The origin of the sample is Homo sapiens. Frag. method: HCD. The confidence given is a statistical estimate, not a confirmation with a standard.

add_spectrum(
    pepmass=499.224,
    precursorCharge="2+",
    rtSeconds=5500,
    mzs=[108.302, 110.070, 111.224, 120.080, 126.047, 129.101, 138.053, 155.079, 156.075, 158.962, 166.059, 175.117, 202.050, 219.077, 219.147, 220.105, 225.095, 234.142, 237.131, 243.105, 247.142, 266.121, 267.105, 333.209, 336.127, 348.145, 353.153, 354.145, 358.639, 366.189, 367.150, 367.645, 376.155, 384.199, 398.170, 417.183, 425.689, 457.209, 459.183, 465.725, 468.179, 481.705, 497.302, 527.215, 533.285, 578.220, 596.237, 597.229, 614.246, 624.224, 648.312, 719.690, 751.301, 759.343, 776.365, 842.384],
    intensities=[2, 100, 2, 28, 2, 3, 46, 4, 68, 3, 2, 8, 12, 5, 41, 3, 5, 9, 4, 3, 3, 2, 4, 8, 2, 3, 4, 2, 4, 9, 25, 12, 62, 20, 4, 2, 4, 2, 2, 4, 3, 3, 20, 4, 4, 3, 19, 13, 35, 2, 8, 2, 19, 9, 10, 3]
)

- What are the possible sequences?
  * FVHSENQH (firm, 99%)

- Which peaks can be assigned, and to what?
  156.075 (y1), 398.170 (y3), 527.215 (y4), 614.246 (y5), 751.301 (y6), 376.155 (y6^2), 425.689 (y7^2), 247.142 (b2), 384.199 (b3), 266.121 (y2-H2O), 267.105 (y2-NH3), 596.237 (y5-H2O), 367.150 (y6-H2O^2), 367.645 (y6-NH3^2), 366.189 (b3-H2O), 219.147 (a2), 225.095 (HS internal), 237.131 (VH internal), 243.105 (NQ internal), 468.179 (HSEN internal), 110.070 (immonium H), 120.080 (immonium F)